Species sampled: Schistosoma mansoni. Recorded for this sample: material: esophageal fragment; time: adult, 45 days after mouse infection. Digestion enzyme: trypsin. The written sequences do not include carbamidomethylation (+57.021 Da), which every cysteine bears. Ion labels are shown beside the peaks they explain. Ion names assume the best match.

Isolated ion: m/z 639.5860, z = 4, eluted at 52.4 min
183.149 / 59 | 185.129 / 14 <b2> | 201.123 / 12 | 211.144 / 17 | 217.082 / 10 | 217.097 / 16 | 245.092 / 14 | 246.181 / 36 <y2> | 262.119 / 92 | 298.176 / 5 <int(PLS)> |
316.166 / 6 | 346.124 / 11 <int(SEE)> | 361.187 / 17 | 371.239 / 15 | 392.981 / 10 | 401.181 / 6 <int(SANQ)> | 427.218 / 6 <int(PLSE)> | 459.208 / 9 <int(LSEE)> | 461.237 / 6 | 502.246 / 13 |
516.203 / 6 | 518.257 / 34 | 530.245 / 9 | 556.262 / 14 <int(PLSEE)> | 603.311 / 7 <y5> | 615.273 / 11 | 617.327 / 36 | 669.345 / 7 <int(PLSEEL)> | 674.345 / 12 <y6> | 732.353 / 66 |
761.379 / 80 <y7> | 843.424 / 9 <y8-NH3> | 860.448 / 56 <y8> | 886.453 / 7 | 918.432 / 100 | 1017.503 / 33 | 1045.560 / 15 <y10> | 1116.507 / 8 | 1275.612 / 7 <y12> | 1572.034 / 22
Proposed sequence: ALPLSEELAKDIDDGKVSANQDVK
Estimated probability: 0.90
Calculated monoisotopic mass: 2554.3126 Da; Error: +0.9 ppm; From protein: Tr-type G domain-containing protein (A0A5K4F8X9); Taxon: Schistosoma mansoni